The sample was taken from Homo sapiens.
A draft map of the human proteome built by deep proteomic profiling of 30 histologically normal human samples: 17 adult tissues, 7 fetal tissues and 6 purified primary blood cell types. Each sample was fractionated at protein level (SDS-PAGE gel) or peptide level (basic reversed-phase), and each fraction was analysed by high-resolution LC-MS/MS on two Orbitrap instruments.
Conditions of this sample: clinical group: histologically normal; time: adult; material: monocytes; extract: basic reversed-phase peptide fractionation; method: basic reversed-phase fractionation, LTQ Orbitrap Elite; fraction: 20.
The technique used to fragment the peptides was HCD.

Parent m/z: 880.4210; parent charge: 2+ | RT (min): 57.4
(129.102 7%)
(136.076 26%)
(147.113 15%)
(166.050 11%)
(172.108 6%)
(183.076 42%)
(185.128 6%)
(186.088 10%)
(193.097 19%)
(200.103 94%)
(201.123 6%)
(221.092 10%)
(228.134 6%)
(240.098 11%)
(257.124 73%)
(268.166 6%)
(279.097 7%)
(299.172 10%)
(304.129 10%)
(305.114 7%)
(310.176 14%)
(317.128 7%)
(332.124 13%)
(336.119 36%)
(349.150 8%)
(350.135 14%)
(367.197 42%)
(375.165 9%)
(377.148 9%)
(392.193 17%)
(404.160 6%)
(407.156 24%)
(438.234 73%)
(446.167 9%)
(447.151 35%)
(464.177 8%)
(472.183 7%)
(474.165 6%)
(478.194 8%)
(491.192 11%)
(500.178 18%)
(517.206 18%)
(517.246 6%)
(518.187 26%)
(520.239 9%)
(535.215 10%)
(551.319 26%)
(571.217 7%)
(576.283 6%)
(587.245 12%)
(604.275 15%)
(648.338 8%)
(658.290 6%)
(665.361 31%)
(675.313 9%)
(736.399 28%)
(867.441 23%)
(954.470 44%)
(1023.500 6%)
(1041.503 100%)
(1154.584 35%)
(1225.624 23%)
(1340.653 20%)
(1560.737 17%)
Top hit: AQGYDALSSMANIAGYK
Est. probability: 99%
Competing matches: none close
Modified residues: none; Formula: C76H118N20O26S; Precursor mass error: +1.6 ppm; Bond coverage: 15 of 16; Protein match: NAD(P) transhydrogenase, mitochondrial (NNT, Q13423); Taxon: Homo sapiens
Interpreted peaks:
129.10 y_1-H2O
136.08 immonium Y
147.11 y_1
172.11 a_2
183.08 b_2-NH3
185.13 int(AL)
186.09 int(QG)
193.10 int(GY-CO)
200.10 b_2
201.12 int(LS)
221.09 int(GY)
228.13 int(NI)
240.10 b_3-NH3
257.12 b_3
279.10 int(YD)
299.17 int(ANI)
310.18 y_2
317.13 int(MAN)
336.12 int(GYD)
349.15 int(QGY)
350.14 int(YDA)
367.20 y_3
377.15 int(SSMA)
404.16 int(SMAN)
407.16 int(GYDA)
438.23 y_4
464.18 int(QGYD)
517.21 b_5-H2O
518.19 b_5-NH3
535.22 b_5
551.32 y_5
648.34 y_6-NH3
665.36 y_6
736.40 y_7
867.44 y_8
954.47 y_9
1023.50 y_10-H2O
1041.50 y_10
1154.58 y_11
1225.62 y_12
1340.65 y_13
1560.74 y_15